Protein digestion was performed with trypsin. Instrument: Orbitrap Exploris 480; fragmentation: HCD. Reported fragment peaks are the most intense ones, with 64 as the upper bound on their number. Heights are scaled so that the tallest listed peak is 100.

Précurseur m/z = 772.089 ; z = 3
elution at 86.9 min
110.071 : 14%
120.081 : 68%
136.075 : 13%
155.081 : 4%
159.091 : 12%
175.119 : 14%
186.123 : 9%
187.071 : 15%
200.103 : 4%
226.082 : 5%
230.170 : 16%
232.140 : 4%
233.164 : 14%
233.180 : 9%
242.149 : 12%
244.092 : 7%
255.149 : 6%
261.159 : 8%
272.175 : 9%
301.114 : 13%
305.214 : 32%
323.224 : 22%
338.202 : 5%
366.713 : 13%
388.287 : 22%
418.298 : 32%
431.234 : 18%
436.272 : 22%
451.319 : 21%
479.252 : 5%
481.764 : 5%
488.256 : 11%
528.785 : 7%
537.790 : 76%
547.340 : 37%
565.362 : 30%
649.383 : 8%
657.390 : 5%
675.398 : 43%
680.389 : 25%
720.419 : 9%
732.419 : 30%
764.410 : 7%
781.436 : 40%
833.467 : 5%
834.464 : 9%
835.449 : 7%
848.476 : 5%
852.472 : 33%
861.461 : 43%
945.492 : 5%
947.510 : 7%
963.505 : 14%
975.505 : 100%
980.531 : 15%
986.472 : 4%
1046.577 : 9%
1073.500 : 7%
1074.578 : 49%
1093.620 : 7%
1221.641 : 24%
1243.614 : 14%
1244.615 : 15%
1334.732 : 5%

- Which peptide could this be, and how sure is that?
  1. (+304.21)-LEQGENVFLQATDK(+304.21)N, very high

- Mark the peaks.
  120.081 → Imm-F
187.071 → int GE
200.103 → int QA
226.082 → int EN-H2O
233.164 → int FL-CO
242.149 → int LQ
244.092 → int EN
261.159 → int FL
301.114 → int GEN
305.214 → cleaved tag
418.298 → b1
481.764 → y6-H2O^2+
547.340 → b2
565.362 → y2
649.383 → int TDK(+304.21)
657.390 → b3-H2O
675.398 → b3
680.389 → y3
720.419 → int ATDK(+304.21)
732.419 → b4
764.410 → y4-NH3
781.436 → y4
833.467 → a5
834.464 → y5-H2O
835.449 → y5-NH3
852.472 → y5
861.461 → b5
947.510 → a6
963.505 → y6-NH3
975.505 → b6
980.531 → y6
1046.577 → a7
1074.578 → b7
1093.620 → y7
1221.641 → b8
1334.732 → b9

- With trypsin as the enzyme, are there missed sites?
  Missed after K14; count 1.

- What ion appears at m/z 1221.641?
  Assignment for m/z 1221.641: b8, i.e. the first 8 residues (LEQGENVF), charge 1+.

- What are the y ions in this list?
  y2, y3, y4, y5, y6 and y7.